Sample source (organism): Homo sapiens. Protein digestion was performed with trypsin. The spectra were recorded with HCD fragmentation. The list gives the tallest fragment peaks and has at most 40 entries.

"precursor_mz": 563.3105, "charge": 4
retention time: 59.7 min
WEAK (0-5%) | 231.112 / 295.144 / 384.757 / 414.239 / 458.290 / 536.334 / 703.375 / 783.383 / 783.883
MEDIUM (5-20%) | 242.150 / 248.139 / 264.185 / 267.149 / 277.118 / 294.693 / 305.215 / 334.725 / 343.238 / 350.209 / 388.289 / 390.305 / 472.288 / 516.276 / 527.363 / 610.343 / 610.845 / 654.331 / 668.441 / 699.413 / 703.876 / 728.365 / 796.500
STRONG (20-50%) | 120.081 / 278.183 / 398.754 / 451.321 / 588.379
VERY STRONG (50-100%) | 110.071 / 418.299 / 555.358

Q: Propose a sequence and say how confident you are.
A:
* (tmtpro)-LHIQFFEADEQHK(tmtpro) - confident

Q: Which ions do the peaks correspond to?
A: [(110.071, "Imm-H"), (555.358, "b2"), (418.299, "b1"), (451.321, "y1"), (278.183, "b2 2+"), (120.081, "Imm-F"), (398.754, "b4 2+"), (588.379, "y2"), (294.693, "y2 2+"), (668.441, "b3"), (472.288, "b5 2+"), (527.363, "a2"), (305.215, "tag ion"), (390.305, "a1"), (334.725, "b3 2+"), (703.876, "b9 2+ isotope"), (277.118, "internal FE"), (267.149, "internal FF-CO"), (610.845, "b7 2+ isotope"), (350.209, "y3-NH3 2+"), (699.413, "y3-NH3"), (516.276, "y6 2+"), (796.500, "b4"), (610.343, "b7 2+"), (242.150, "internal IQ"), (654.331, "y8 2+"), (783.883, "y10-NH3 2+ isotope"), (295.144, "internal FF"), (783.383, "y10-NH3 2+"), (414.239, "y4-H2O 2+"), (703.375, "b9 2+")]

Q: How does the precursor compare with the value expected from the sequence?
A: m/z (calc) = 563.3095; error = +1.7 ppm.

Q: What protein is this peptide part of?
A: Protein phosphatase 1 regulatory subunit 21 (PPP1R21, Q6ZMI0), residues 122 to 134.

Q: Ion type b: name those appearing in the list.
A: b1, b2, b3, b4, b5, b7 and b9.